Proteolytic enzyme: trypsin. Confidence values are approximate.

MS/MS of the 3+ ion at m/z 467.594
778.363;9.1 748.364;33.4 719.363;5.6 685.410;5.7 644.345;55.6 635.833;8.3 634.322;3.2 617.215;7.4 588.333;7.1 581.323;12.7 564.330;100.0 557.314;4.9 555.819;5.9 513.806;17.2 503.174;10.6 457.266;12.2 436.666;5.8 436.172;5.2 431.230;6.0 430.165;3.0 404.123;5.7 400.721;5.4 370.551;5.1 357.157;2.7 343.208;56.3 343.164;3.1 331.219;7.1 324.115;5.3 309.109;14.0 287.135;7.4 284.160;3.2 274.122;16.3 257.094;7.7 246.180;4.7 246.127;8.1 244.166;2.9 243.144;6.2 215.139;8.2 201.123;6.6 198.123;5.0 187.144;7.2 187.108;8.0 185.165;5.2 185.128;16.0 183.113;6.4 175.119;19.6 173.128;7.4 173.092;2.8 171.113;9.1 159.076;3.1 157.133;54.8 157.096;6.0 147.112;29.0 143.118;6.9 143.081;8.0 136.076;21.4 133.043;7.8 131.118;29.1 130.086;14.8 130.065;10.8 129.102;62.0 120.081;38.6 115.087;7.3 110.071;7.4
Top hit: LC[Carbamidomethyl]TLLDKPERR
How sure: 0.50
Other possibilities: IC[Carbamidomethyl]TLLDKPERR 0.50
The I/L forms fit the peaks equally well.
Precursor neutral mass: 1399.760 Da
Assigned peaks under the best match: y1 = 175.119; y2 = 331.219; y4 = 557.314; y5 = 685.410; y5^2 = 343.208; y6^2 = 400.721; y7^2 = 457.266; y8^2 = 513.806; y9^2 = 564.330; y10^2 = 644.345; b2 = 274.122; y9-NH3^2 = 555.819; y10-NH3^2 = 635.833; b3-H2O = 357.157; a2 = 246.127; immonium C(cam) = 133.043